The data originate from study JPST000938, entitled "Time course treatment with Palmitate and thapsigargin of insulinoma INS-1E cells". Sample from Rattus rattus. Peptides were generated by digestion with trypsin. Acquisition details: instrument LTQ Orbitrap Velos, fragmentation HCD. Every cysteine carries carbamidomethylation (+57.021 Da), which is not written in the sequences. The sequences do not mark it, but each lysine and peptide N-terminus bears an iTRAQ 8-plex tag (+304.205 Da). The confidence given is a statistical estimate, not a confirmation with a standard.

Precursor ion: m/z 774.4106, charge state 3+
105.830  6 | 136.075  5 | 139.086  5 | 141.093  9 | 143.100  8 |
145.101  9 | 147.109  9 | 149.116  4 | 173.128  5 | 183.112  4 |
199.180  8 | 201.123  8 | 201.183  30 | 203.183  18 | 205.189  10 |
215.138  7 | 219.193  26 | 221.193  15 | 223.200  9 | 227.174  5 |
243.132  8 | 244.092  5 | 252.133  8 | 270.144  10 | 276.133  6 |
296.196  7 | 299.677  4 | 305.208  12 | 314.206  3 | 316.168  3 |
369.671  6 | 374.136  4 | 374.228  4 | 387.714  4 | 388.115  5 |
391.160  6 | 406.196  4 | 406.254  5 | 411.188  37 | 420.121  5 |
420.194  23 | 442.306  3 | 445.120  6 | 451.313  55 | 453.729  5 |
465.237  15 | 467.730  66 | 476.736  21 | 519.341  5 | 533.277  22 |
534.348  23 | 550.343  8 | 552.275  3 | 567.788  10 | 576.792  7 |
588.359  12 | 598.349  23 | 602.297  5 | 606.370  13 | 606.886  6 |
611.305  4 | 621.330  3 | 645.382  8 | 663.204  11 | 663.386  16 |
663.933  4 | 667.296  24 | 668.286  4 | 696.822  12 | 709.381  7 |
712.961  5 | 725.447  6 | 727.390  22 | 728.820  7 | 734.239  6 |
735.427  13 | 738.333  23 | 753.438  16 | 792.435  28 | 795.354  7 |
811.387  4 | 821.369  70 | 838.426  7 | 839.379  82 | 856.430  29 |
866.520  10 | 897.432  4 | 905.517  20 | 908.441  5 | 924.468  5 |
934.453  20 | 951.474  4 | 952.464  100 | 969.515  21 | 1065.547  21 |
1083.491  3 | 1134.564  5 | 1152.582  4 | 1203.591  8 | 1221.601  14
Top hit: CSDATLLSSLLEEM[+15.9949]K (prob. 99%)
Modified residues: oxidation on M14
Bond coverage: 13 of 14
Observed mass: 2320.210 Da
Peak identities: 173.128: internal LS-CO, 183.112: internal LS-H2O, 199.180: internal LL-CO, 201.123: internal LS, 215.138: internal TL, 227.174: internal LL, 243.132: internal LE, 296.196: internal LLS-H2O, 299.677: y2^2+, 305.208: cleaved tag, 314.206: internal LLS, 451.313: y1, 465.237: b1, 534.348: y2-CH4SO, 552.275: b2, 598.349: y2, 663.386: y3-CH4SO, 667.296: b3, 709.381: y3-H2O, 727.390: y3, 738.333: b4, 792.435: y11^2+, 811.387: a5, 821.369: b5-H2O, 838.426: y4-H2O, 839.379: b5, 856.430: y4, 905.517: y5-CH4SO, 924.468: a6, 934.453: b6-H2O, 952.464: b6, 969.515: y5, 1065.547: b7, 1134.564: b8-H2O, 1152.582: b8, 1221.601: b9-H2O